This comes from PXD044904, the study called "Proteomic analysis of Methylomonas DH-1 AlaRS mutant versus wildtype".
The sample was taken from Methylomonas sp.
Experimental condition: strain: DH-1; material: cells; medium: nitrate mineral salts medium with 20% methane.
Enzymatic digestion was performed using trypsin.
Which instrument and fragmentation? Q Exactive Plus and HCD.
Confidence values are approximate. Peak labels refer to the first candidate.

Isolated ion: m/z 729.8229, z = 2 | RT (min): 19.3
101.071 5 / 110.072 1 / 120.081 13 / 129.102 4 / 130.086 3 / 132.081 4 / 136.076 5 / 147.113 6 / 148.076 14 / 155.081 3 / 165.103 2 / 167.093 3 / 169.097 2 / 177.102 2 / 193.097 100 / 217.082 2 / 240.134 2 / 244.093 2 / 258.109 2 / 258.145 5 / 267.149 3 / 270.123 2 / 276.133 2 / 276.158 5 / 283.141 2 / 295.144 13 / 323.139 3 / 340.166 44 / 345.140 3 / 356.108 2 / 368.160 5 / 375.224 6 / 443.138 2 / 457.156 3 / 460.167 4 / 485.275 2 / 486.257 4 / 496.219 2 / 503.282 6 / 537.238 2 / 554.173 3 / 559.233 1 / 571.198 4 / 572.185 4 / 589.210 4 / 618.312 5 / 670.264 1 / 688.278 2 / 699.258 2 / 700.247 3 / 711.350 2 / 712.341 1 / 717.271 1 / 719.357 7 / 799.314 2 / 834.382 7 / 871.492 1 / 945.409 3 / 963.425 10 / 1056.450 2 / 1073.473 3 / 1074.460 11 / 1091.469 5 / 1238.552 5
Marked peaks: Q immonium = 101.071, F immonium = 120.081, y1-H2O = 129.102, y1-NH3 = 130.086, Y immonium = 136.076, y1 = 147.113, a1 = 193.097, int. DT = 217.082, int. DQ = 244.093, int. QE = 258.109, y2-H2O = 258.145, int. FQ = 276.133, y2 = 276.158, a2 = 340.166, int. TDQ = 345.140, b2 = 368.160, y3 = 375.224, int. DTDQ = 460.167, y4-H2O = 485.275, y4-NH3 = 486.257, b3 = 496.219, y4 = 503.282, y9-H2O²⁺ = 537.238, y5 = 618.312, y6 = 719.357, y7 = 834.382, y8-H2O = 945.409, y8 = 963.425, y9-H2O = 1073.473, y9-NH3 = 1074.460, y10 = 1238.552
ID: (cam)-YFQEDTDQVEK [85%]; alternatively other [15%]
PTMs: carbamidomethylation on the N-terminus | Molecular formula: C63H91N15O25 | Calculated mass: 1457.6311 Da | Matched intensity: 74% | Bond coverage: 10 of 10 | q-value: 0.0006 | Source protein: Inosine-5'-monophosphate dehydrogenase (guaB, A0A177NNT0) | Protein positions: 402-412